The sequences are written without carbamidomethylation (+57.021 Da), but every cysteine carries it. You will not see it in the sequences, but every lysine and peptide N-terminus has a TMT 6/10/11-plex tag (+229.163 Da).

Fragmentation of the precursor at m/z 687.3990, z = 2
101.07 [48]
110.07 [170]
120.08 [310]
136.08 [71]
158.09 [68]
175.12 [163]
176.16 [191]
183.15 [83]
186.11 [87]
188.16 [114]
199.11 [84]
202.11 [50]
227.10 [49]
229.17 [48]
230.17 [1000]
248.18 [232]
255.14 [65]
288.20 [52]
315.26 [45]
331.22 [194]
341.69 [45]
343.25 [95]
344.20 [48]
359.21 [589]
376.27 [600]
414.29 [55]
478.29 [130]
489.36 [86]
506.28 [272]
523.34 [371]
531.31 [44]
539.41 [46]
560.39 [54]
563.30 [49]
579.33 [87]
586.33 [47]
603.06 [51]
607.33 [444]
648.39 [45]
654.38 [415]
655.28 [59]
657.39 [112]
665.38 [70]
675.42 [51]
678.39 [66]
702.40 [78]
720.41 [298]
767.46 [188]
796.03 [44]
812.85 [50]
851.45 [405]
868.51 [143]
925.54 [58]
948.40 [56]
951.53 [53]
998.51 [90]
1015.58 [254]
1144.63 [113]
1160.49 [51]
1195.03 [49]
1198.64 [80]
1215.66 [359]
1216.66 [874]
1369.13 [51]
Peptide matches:
1) EFTIMFK	99%
PTMs: only the fixed ones; Calculated mass: 1372.7830 Da; Explained intensity: 57%; Bond coverage: 6 of 6; Protein's organism: Nematostella vectensis; Precursor neutral mass: 1372.783 Da; Residues the ladder does not order: none
Identified fragments: 376.27: y1 | 523.34: y2 | 654.38: y3 | 767.46: y4 | 868.51: y5 | 1015.58: y6 | 359.21: b1 | 506.28: b2 | 607.33: b3 | 720.41: b4 | 851.45: b5 | 998.51: b6 | 702.40: b4-H2O | 331.22: a1 | 478.29: a2 | 579.33: a3 | 678.39: parent-H2O++ | 120.08: immonium F | 230.17: intact tag

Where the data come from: In terms of species, the sample is from Nematostella vectensis. Sample conditions: material: decellularized mesoglea (extracellular matrix). Protease: trypsin. Which instrument? Q Exactive.